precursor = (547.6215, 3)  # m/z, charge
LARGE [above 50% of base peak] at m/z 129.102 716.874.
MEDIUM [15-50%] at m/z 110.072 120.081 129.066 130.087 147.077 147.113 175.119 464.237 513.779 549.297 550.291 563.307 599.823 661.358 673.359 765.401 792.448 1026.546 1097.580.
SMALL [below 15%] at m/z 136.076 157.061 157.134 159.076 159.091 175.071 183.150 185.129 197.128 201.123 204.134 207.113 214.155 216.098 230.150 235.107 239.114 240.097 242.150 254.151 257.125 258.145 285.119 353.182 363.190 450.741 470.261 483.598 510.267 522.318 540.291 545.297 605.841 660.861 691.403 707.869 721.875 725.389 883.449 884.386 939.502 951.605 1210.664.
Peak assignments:
| m/z | ion |
|---|---|
| 120.081 | F immonium |
| 129.102 | y1-H2O |
| 130.087 | y1-NH3 |
| 147.077 | a2 |
| 147.113 | y1 |
| 157.061 | b2-H2O |
| 175.071 | b2 |
| 258.145 | y2-H2O |
| 285.119 | b3-H2O |
| 363.190 | y3 |
| 464.237 | y4 |
| 470.261 | y8^2 |
| 513.779 | y9^2 |
| 540.291 | y10-H2O^2 |
| 545.297 | y5-H2O |
| 549.297 | y10^2 |
| 563.307 | y5 |
| 605.841 | y11^2 |
| 660.861 | y12-H2O^2 |
| 661.358 | y12-NH3^2 |
| 691.403 | y6 |
| 725.389 | y13-NH3^2 |
| 792.448 | y7 |
| 939.502 | y8 |
| 1026.546 | y9 |
| 1097.580 | y10 |
| 1210.664 | y11 |
Best candidate: SSQQLASFTKVTSEK, near certain
Modifications: none; Calculated monoisotopic mass: 1639.8417 Da; Mass error: +0.6 ppm; Share of listed intensity explained: 45%; Precursor neutral mass: 1639.843 Da

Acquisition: Spectra were acquired by HCD fragmentation. Origin: chemical peptide synthesis.